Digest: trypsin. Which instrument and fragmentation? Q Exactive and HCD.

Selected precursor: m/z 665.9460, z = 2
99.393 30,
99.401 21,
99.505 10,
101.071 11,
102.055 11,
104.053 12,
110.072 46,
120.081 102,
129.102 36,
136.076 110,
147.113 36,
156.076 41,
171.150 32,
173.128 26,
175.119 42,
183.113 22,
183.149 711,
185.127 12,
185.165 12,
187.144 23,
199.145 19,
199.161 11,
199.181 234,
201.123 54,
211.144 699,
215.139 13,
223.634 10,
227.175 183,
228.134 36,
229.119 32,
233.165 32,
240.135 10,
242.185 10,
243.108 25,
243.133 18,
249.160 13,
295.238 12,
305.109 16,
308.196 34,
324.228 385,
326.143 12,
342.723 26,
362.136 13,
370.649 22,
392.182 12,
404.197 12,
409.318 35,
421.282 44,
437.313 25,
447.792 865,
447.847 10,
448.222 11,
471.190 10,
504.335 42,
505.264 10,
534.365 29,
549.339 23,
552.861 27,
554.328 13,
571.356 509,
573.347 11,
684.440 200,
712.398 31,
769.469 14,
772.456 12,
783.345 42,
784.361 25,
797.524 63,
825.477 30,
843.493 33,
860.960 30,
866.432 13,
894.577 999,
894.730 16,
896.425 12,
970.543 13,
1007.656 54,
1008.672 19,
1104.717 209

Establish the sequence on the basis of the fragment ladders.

The precursor ion at m/z 665.9460 carries charge 2+, so its neutral mass is 1329.877 Da.

y series, read from the C-terminus, beginning at water plus a proton (19.018):
y1 175.119: +156.101 = R
y? 571.356: +396.237 = unidentified residues
y? 684.440: +113.084 = L/I
y? 797.524: +113.084 = L/I
y? 894.577: +97.053 = P
y? 1007.656: +113.079 = L/I
y? 1104.717: +97.061 = P
MH+ minus the last y ion: 226.17 = tentatively L/I + L/I

Stepping through the b ions from the N-terminus, beginning from a proton (1.007):
b2 227.175: +226.168 = tentatively L/I + L/I
b3 324.228: +97.053 = P
b4 437.313: +113.085 = L/I
b5 534.365: +97.052 = P

These steps get as far as [gap 226.168]PLPLL[gap 396.237]R, leaving the gaps open. Each L may be isoleucine.

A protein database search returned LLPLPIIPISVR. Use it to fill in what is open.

226.168: LL, 226.168 by calculation
396.237: PISV, 396.237 by calculation
Whole peptide: calculated 1329.875 Da, measured 1329.877.

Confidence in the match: near certain
Assigned peaks:
* 175.12 = y1
* 571.36 = y5
* 684.44 = y6
* 342.72 = y6²⁺
* 797.52 = y7
* 894.58 = y8
* 447.79 = y8²⁺
* 1007.66 = y9
* 504.34 = y9²⁺
* 1104.72 = y10
* 552.86 = y10²⁺
* 227.18 = b2
* 324.23 = b3
* 437.31 = b4
* 534.37 = b5
* 554.33 = y5-NH3
* 199.18 = a2
* 409.32 = a4
* 173.13 = int. IS-CO
* 183.11 = int. IS-H2O
* 183.15 = int. LP-CO
* 201.12 = int. IS
* 211.14 = int. LP
* 308.20 = int. PLP
* 421.28 = int. LPLP